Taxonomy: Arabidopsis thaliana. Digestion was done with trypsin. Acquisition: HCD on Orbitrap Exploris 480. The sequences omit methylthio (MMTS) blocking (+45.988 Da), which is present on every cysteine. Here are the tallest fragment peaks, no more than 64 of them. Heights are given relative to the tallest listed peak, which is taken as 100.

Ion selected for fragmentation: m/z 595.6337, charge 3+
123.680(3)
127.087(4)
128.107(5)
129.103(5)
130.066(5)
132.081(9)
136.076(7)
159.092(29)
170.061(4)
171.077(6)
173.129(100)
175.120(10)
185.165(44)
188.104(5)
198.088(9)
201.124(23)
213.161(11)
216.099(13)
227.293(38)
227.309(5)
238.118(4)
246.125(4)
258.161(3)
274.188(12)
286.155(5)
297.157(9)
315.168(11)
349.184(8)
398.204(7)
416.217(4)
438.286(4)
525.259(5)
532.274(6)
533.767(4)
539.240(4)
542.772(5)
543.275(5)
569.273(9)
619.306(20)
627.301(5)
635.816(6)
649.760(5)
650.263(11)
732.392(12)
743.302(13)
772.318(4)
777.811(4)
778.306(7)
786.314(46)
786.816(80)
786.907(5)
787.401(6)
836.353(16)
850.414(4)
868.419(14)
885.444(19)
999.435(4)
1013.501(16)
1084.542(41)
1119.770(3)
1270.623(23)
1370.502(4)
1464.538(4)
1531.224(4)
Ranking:
1. SLNTVWAQH[+15.9949]LSEEVR, probability 0.90
Backbone bonds with an ion: 12 of 14; Residues whose order the peaks leave open: S1-L2
Peak annotations: W immonium (159.092); a2+ (173.129); y1+ (175.120); int(NT-CO) (188.104); int(NT-H2O) (198.088); b2+ (201.124); int(NT) (216.099); int(VW-CO) (258.161); y2+ (274.188); int(VW) (286.155); b3-H2O+ (297.157); b3+ (315.168); b4-H2O+ (398.204); b4+ (416.217); y4+ (532.274); y9-H2O++ (533.767); int(WAQH[+15.9949]) (539.240); y9++ (542.772); y9++ isotope (543.275); y5+ (619.306); y10-NH3++ (627.301); y10++ (635.816); y6+ (732.392); y7-NH3+ (868.419); y7+ (885.444); y8+ (1013.501); y9+ (1084.542); y10+ (1270.623)